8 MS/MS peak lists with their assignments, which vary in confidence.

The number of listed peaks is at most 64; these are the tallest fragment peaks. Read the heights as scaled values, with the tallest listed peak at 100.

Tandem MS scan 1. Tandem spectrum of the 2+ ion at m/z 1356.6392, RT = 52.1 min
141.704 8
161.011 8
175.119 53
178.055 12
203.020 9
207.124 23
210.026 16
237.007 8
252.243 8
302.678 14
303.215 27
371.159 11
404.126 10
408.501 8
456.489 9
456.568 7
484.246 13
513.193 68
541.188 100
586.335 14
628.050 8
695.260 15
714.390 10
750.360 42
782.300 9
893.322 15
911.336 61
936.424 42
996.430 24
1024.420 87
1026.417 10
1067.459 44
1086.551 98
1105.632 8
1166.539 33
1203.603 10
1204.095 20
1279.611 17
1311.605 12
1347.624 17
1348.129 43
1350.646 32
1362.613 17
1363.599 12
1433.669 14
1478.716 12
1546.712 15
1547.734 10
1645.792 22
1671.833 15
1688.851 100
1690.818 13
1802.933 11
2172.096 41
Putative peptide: C[Pyro-carbamidomethyl]YPHPGSELPLQALVMGEGTC[Carbamidomethyl]EKR (0.75); alternatively anything else (0.25)
Fragment assignments:
141.704 8 ?
161.011 8 ?
175.119 53 y1
178.055 12 ?
203.020 9 ?
207.124 23 ?
210.026 16 ?
237.007 8 ?
252.243 8 ?
302.678 14 ?
303.215 27 y2
371.159 11 internal-PGSE
404.126 10 b3
408.501 8 ?
456.489 9 ?
456.568 7 ?
484.246 13 ?
513.193 68 a4
541.188 100 b4
586.335 14 ?
628.050 8 ?
695.260 15 b6
714.390 10 ?
750.360 42 y6
782.300 9 b7
893.322 15 b8-H2O
911.336 61 b8
936.424 42 y8
996.430 24 a9
1024.420 87 b9
1026.417 10 ?
1067.459 44 y9
1086.551 98 y20++
1105.632 8 ?
1166.539 33 y10
1203.603 10 y22++
1204.095 20 y22++ 13C
1279.611 17 y11
1311.605 12 ?
1347.624 17 precursor-H2O++
1348.129 43 precursor-NH3++
1350.646 32 y12
1362.613 17 b12
1363.599 12 ?
1433.669 14 b13
1478.716 12 y13
1546.712 15 b14
1547.734 10 ?
1645.792 22 b15
1671.833 15 y15-NH3
1688.851 100 y15
1690.818 13 ?
1802.933 11 ?
2172.096 41 y20

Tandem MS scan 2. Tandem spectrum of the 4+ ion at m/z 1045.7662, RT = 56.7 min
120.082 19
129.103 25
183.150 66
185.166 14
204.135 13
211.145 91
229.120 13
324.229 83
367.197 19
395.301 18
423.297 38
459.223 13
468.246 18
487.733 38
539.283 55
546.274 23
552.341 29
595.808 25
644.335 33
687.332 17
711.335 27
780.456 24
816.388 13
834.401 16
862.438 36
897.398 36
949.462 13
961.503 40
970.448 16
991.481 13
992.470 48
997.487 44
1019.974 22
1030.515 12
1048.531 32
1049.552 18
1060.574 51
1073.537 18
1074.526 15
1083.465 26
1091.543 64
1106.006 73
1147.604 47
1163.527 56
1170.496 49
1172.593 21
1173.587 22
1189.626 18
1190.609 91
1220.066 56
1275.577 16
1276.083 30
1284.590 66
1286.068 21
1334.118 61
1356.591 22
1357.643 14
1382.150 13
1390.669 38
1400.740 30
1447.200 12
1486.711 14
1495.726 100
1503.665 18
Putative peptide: not identified

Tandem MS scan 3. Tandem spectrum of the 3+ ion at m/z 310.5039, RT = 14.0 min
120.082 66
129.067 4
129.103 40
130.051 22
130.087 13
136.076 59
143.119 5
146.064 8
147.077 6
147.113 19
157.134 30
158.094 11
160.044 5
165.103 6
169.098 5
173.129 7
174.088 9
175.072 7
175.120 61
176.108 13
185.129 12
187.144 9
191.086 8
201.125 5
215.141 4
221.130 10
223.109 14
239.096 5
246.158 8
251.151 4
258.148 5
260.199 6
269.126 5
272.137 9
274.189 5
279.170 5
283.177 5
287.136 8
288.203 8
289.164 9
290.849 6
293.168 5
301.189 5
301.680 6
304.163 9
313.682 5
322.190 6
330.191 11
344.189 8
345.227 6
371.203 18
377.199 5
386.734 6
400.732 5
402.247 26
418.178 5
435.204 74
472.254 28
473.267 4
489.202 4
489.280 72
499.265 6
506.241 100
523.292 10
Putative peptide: ELDVKSQ[Ammonia-loss]K (0.35); alternatively LETNPDIK (0.05); alternatively anything else (0.60)
Fragment assignments, assuming the first:
120.082 66 ?
129.067 4 ?
129.103 40 y1-H2O
130.051 22 ?
130.087 13 y1-NH3
136.076 59 ?
143.119 5 ?
146.064 8 ?
147.077 6 ?
147.113 19 y1
157.134 30 ?
158.094 11 ?
160.044 5 ?
165.103 6 ?
169.098 5 ?
173.129 7 ?
174.088 9 ?
175.072 7 ?
175.120 61 ?
176.108 13 ?
185.129 12 ?
187.144 9 ?
191.086 8 ?
201.125 5 ?
215.141 4 a2
221.130 10 ?
223.109 14 ?
239.096 5 ?
246.158 8 ?
251.151 4 ?
258.148 5 y2
260.199 6 ?
269.126 5 ?
272.137 9 ?
274.189 5 ?
279.170 5 ?
283.177 5 ?
287.136 8 ?
288.203 8 ?
289.164 9 ?
290.849 6 ?
293.168 5 b5++
301.189 5 ?
301.680 6 ?
304.163 9 ?
313.682 5 ?
322.190 6 ?
330.191 11 ?
344.189 8 y6++
345.227 6 ?
371.203 18 ?
377.199 5 ?
386.734 6 ?
400.732 5 y7++
402.247 26 ?
418.178 5 ?
435.204 74 ?
472.254 28 ?
473.267 4 ?
489.202 4 ?
489.280 72 ?
499.265 6 ?
506.241 100 ?
523.292 10 ?

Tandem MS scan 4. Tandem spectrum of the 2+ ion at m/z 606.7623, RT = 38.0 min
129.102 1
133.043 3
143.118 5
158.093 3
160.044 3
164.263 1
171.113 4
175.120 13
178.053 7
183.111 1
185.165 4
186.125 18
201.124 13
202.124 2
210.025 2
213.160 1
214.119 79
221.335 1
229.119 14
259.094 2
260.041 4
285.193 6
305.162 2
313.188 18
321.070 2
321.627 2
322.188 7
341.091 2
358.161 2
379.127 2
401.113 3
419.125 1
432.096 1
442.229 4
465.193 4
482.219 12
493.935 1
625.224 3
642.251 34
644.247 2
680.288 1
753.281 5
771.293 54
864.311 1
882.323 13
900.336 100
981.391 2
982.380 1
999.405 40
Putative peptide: [Carbamyl]-GIVEEC[Carbamidomethyl]C[Carbamidomethyl]FR (0.85); alternatively anything else (0.15)
Precursor mass error: +3.1 ppm
Bond coverage: 7 of 8
Fragment assignments:
129.102 1 ?
133.043 3 imm C(cam)
143.118 5 ?
158.093 3 y1-NH3
160.044 3 ?
164.263 1 ?
171.113 4 ?
175.120 13 y1
178.053 7 ?
183.111 1 ?
185.165 4 internal-IV-CO
186.125 18 a2
201.124 13 internal-VE-CO
202.124 2 ?
210.025 2 ?
213.160 1 internal-IV
214.119 79 b2
221.335 1 ?
229.119 14 internal-VE
259.094 2 internal-EE
260.041 4 ?
285.193 6 a3
305.162 2 y2-NH3
313.188 18 b3
321.070 2 internal-C[Carbamidomethyl]C[Carbamidomethyl]
321.627 2 y4++
322.188 7 y2
341.091 2 ?
358.161 2 internal-VEE
379.127 2 ?
401.113 3 internal-EEC[Carbamidomethyl]-H2O
419.125 1 internal-EEC[Carbamidomethyl]
432.096 1 ?
442.229 4 b4
465.193 4 y3-NH3
482.219 12 y3
493.935 1 ?
625.224 3 y4-NH3
642.251 34 y4
644.247 2 ?
680.288 1 ?
753.281 5 y5-H2O
771.293 54 y5
864.311 1 ?
882.323 13 y6-H2O
900.336 100 y6
981.391 2 y7-H2O
982.380 1 y7-NH3
999.405 40 y7

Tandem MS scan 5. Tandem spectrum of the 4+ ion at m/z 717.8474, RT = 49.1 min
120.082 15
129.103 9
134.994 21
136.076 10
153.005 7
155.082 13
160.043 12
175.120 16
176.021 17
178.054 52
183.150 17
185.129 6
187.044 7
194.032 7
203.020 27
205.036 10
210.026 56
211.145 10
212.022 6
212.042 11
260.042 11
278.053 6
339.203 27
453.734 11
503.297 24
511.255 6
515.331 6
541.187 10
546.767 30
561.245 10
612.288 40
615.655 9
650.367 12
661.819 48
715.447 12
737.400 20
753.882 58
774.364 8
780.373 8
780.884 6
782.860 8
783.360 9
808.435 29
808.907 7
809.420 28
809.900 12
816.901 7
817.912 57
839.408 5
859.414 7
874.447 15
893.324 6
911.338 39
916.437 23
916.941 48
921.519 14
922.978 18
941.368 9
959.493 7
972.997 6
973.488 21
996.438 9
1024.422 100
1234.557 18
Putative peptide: C[Pyro-carbamidomethyl]YPHPGSELPLQALVMGEGTC[Carbamidomethyl]EKRR (0.35); alternatively anything else (0.65)
Fragment assignments:
120.082 15 ?
129.103 9 ?
134.994 21 ?
136.076 10 imm Y
153.005 7 ?
155.082 13 internal-PG
160.043 12 ?
175.120 16 y1
176.021 17 ?
178.054 52 ?
183.150 17 internal-LP-CO
185.129 6 internal-AL
187.044 7 ?
194.032 7 ?
203.020 27 ?
205.036 10 ?
210.026 56 ?
211.145 10 internal-LP
212.022 6 ?
212.042 11 ?
260.042 11 ?
278.053 6 ?
339.203 27 internal-PLQ
453.734 11 y7++
503.297 24 ?
511.255 6 ?
515.331 6 ?
541.187 10 b4
546.767 30 y9++
561.245 10 b10++
612.288 40 y10++
615.655 9 y16+++
650.367 12 ?
661.819 48 y11++
715.447 12 ?
737.400 20 ?
753.882 58 y13++
774.364 8 ?
780.373 8 ?
780.884 6 ?
782.860 8 ?
783.360 9 ?
808.435 29 ?
808.907 7 y14-H2O++
809.420 28 ?
809.900 12 ?
816.901 7 ?
817.912 57 y14++
839.408 5 ?
859.414 7 ?
874.447 15 y15++
893.324 6 b8-H2O
911.338 39 b8
916.437 23 ?
916.941 48 ?
921.519 14 ?
922.978 18 y16++
941.368 9 ?
959.493 7 ?
972.997 6 ?
973.488 21 ?
996.438 9 ?
1024.422 100 b9
1234.557 18 b11

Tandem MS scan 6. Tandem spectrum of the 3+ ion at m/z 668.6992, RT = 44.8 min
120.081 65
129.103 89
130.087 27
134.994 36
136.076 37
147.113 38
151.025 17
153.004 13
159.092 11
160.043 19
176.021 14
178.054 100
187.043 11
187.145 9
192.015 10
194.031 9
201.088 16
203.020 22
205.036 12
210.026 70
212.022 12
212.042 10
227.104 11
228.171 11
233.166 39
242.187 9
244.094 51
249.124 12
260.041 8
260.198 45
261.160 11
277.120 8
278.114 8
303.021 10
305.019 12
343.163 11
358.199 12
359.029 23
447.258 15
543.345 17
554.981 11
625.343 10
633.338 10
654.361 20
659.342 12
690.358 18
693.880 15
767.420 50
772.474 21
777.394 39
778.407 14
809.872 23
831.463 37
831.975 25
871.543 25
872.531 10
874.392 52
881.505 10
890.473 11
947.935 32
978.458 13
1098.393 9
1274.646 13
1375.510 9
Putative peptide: [Carbamyl]-AEVKFEGDTLVNRIELK (0.85); alternatively anything else (0.15)
Precursor mass error: +3.5 ppm
Bond coverage: 9 of 16
Fragment assignments:
120.081 65 imm F
129.103 89 y1-H2O
130.087 27 y1-NH3
134.994 36 ?
136.076 37 ?
147.113 38 y1
151.025 17 ?
153.004 13 ?
159.092 11 ?
160.043 19 ?
176.021 14 ?
178.054 100 ?
187.043 11 ?
187.145 9 ?
192.015 10 ?
194.031 9 ?
201.088 16 ?
203.020 22 ?
205.036 12 ?
210.026 70 ?
212.022 12 ?
212.042 10 ?
227.104 11 ?
228.171 11 ?
233.166 39 ?
242.187 9 y2-H2O
244.094 51 b2
249.124 12 ?
260.041 8 ?
260.198 45 y2
261.160 11 ?
277.120 8 ?
278.114 8 ?
303.021 10 ?
305.019 12 ?
343.163 11 b3
358.199 12 ?
359.029 23 ?
447.258 15 ?
543.345 17 y9++
554.981 11 ?
625.343 10 ?
633.338 10 ?
654.361 20 ?
659.342 12 ?
690.358 18 ?
693.880 15 y12++
767.420 50 y13++
772.474 21 y6
777.394 39 ?
778.407 14 ?
809.872 23 ?
831.463 37 y14++
831.975 25 ?
871.543 25 y7
872.531 10 ?
874.392 52 ?
881.505 10 ?
890.473 11 ?
947.935 32 ?
978.458 13 ?
1098.393 9 ?
1274.646 13 ?
1375.510 9 ?

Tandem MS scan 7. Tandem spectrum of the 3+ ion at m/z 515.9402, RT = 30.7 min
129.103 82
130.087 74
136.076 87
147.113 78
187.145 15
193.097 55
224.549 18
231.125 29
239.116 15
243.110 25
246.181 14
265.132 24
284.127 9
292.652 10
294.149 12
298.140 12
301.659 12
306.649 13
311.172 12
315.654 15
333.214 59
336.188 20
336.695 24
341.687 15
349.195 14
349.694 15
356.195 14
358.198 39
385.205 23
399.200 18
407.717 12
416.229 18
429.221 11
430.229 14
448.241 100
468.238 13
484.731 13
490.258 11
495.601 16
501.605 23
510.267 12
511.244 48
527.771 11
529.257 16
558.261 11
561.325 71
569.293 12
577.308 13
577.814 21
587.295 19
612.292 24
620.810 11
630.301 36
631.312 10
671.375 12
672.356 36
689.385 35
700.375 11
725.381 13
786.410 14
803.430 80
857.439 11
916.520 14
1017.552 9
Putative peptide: [Carbamyl]-GYKHTLNQIDSVK (0.85); alternatively anything else (0.15)
Precursor mass error: +2.6 ppm
Bond coverage: 10 of 12
Fragment assignments:
129.103 82 y1-H2O
130.087 74 y1-NH3
136.076 87 imm Y
147.113 78 y1
187.145 15 ?
193.097 55 ?
224.549 18 ?
231.125 29 ?
239.116 15 internal-HT
243.110 25 internal-NQ
246.181 14 y2
265.132 24 b4++
284.127 9 ?
292.652 10 ?
294.149 12 ?
298.140 12 ?
301.659 12 ?
306.649 13 b5-H2O++
311.172 12 ?
315.654 15 b5++
333.214 59 y3
336.188 20 y6-H2O++
336.695 24 ?
341.687 15 ?
349.195 14 ?
349.694 15 ?
356.195 14 internal-LNQ
358.198 39 ?
385.205 23 ?
399.200 18 ?
407.717 12 ?
416.229 18 ?
429.221 11 b7++
430.229 14 y4-H2O
448.241 100 y4
468.238 13 ?
484.731 13 b8-NH3++
490.258 11 ?
495.601 16 ?
501.605 23 ?
510.267 12 precursor-NH3+++
511.244 48 b4-H2O
527.771 11 ?
529.257 16 b4
558.261 11 ?
561.325 71 y5
569.293 12 y10-NH3++
577.308 13 ?
577.814 21 y10++
587.295 19 ?
612.292 24 b5-H2O
620.810 11 ?
630.301 36 b5
631.312 10 ?
671.375 12 y6-H2O
672.356 36 y6-NH3
689.385 35 y6
700.375 11 ?
725.381 13 b6-H2O
786.410 14 y7-NH3
803.430 80 y7
857.439 11 b7
916.520 14 y8
1017.552 9 y9

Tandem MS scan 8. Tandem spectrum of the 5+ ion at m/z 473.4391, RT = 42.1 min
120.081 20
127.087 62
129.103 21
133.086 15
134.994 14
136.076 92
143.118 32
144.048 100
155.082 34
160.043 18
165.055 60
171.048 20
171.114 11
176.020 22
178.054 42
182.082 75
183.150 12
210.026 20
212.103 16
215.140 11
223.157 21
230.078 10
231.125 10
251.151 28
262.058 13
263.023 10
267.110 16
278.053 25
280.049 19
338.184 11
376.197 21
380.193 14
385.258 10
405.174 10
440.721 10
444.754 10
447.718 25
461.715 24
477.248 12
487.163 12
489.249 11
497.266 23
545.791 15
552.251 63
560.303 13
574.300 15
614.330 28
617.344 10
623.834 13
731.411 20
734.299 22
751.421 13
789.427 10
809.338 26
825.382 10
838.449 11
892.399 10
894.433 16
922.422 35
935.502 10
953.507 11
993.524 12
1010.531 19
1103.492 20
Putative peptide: GPLEHLYSLHIPNC[Carbamidomethyl]DKHGLY (0.90)
Precursor mass error: +2.7 ppm
Bond coverage: 8 of 19
Fragment assignments:
120.081 20 ?
127.087 62 a2
129.103 21 ?
133.086 15 ?
134.994 14 ?
136.076 92 imm Y
143.118 32 ?
144.048 100 ?
155.082 34 b2
160.043 18 ?
165.055 60 ?
171.048 20 ?
171.114 11 ?
176.020 22 ?
178.054 42 ?
182.082 75 y1
183.150 12 ?
210.026 20 ?
212.103 16 ?
215.140 11 ?
223.157 21 ?
230.078 10 ?
231.125 10 ?
251.151 28 ?
262.058 13 ?
263.023 10 ?
267.110 16 ?
278.053 25 ?
280.049 19 ?
338.184 11 internal-SLH
376.197 21 ?
380.193 14 internal-LEH
385.258 10 ?
405.174 10 ?
440.721 10 ?
444.754 10 ?
447.718 25 ?
461.715 24 ?
477.248 12 internal-PLEH
487.163 12 internal-PNC[Carbamidomethyl]D
489.249 11 y4
497.266 23 ?
545.791 15 ?
552.251 63 y9++
560.303 13 ?
574.300 15 b10++
614.330 28 ?
617.344 10 y5
623.834 13 ?
731.411 20 ?
734.299 22 ?
751.421 13 ?
789.427 10 ?
809.338 26 ?
825.382 10 ?
838.449 11 ?
892.399 10 y7
894.433 16 ?
922.422 35 ?
935.502 10 ?
953.507 11 ?
993.524 12 ?
1010.531 19 b9
1103.492 20 y9

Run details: This one is from Homo sapiens. Recorded for this sample: material: conditioned medium; extract: GFP-trap immunoprecipitation after DTBP cross-linking. Peptides were generated by digestion with trypsin. MS/MS on Q Exactive HF, fragmentation by HCD.